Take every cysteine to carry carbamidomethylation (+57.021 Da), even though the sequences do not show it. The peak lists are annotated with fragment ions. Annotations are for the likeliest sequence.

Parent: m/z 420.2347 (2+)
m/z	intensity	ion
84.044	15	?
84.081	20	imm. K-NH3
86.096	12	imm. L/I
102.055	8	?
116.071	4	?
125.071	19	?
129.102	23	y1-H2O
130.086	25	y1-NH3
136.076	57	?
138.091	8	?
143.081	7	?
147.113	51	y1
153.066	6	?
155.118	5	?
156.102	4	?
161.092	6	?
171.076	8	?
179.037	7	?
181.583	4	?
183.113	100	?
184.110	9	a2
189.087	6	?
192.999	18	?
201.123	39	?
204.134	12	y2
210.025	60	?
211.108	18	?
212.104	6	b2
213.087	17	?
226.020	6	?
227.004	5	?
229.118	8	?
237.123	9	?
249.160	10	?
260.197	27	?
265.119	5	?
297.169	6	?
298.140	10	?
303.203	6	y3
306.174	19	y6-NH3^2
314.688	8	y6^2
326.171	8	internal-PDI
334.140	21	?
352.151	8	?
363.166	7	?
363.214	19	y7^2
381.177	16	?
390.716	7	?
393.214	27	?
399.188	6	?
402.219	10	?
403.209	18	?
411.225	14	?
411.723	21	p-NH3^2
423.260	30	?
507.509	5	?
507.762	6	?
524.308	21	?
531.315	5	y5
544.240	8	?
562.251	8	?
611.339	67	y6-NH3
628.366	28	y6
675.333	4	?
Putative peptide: NPPDIVGK
How sure: 99%
Monoisotopic mass: 838.4549 Da; Precursor mass error: -0.0 ppm; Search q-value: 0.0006; Protein match: Myelin protein P0 (MPZ, P25189); Residues: 131-138; Measured neutral mass: 838.455 Da; Stretches of unproven order: D4-I5

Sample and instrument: Material from Homo sapiens was analysed. Recorded for this sample: material: sural nerve tissue, fresh frozen; extract: RIPA buffer then 8 M urea, Bullet Blender; dose: 600 µg tissue. Peptides were generated by digestion with trypsin. Setup: Orbitrap Eclipse, HCD.